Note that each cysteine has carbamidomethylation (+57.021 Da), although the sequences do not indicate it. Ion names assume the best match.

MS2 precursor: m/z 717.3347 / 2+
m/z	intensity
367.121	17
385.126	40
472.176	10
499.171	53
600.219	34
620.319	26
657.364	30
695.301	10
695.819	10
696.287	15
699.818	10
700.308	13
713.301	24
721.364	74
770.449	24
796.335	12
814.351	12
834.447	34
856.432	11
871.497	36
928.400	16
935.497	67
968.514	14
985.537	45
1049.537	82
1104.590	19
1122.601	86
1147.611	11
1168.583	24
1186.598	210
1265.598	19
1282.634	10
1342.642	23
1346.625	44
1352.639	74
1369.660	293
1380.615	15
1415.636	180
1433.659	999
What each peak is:
620.319,y5
721.364,y6
834.447,y7
935.497,y8
1049.537,y9
1186.598,y10
1346.625,y11
385.126,b3
499.171,b4
600.219,b5
713.301,b6
814.351,b7
928.400,b8
657.364,y6-CH4SO
770.449,y7-CH4SO
871.497,y8-CH4SO
985.537,y9-CH4SO
1122.601,y10-CH4SO
1168.583,y10-H2O
1282.634,y11-CH4SO
367.121,b3-H2O
796.335,b7-H2O
1433.659,precursor
First choice: SCHNTLTNIAM(ox)R
Estimated confidence: 0.99
Other possibilities: n/a
PTMs: oxidation on M11 | Precursor error: -0.2 ppm | Explained intensity: 73% | Protein's organism: Mus musculus | Neutral mass: 1432.655 Da | Order taken from the database: I9-R12

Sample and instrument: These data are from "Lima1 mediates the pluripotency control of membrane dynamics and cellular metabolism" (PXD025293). The origin of the sample is Mus musculus. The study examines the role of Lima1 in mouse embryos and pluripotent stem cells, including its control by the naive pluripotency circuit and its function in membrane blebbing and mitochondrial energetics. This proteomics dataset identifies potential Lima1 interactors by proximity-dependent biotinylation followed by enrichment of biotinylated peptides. Sample conditions: treatment: proximity-dependent biotinylation of Lima1 interactors; extract: anti-biotin antibody enrichment of biotinylated peptides. Digestion was done with trypsin. Spectra were acquired on timsTOF Pro. Fragment peaks have been charge-reduced to 1+ wherever their charge could be determined.